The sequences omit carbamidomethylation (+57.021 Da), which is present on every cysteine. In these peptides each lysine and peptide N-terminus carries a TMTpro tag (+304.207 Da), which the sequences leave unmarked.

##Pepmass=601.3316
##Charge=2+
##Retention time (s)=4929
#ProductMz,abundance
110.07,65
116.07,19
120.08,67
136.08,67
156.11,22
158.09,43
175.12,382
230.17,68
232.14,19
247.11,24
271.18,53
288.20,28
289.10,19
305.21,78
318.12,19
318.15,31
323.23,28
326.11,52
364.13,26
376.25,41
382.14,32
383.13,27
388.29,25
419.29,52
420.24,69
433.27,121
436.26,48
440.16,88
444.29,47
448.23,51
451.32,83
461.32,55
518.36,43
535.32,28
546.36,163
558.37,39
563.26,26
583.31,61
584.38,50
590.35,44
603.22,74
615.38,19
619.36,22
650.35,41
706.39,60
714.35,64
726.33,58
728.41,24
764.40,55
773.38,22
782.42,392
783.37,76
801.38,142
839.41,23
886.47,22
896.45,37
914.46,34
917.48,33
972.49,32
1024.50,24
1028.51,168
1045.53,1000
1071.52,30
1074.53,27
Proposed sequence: DYMSIIR, probability 0.98
Elemental formula: C47[13C]7H89N11[15N]2O15S
Backbone bonds with an ion: 6 of 6
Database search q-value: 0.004
Protein: Bifunctional UDP-N-acetylglucosamine 2-epimerase/N-acetylmannosamine kinase (Gne, Q91WG8)
Position in protein: 196-202
Protein's organism: Mus musculus
Residues the ladder does not order: none
Matched peaks:
imm. Y	136.08
y1-NH3+	158.09
y1+	175.12
y2-NH3+	271.18
y2+	288.20
intact tag	305.21
int(YMS-H2O)	364.13
int(YMS)	382.14
b1+	420.24
b2+	583.31
y5+	619.36
b3+	714.35
a4+	773.38
y6+	782.42
b4-H2O+	783.37
b4+	801.38
a5+	886.47
b5-H2O+	896.45
b5+	914.46

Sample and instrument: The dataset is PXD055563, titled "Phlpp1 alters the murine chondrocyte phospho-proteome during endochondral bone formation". The sample was taken from Mus musculus. Conditions of this sample: material: chondrocytes; extract: total protein (unenriched); fraction: 07. Digestion enzyme: trypsin. The experiment used Orbitrap Fusion Lumos as its mass spectrometer.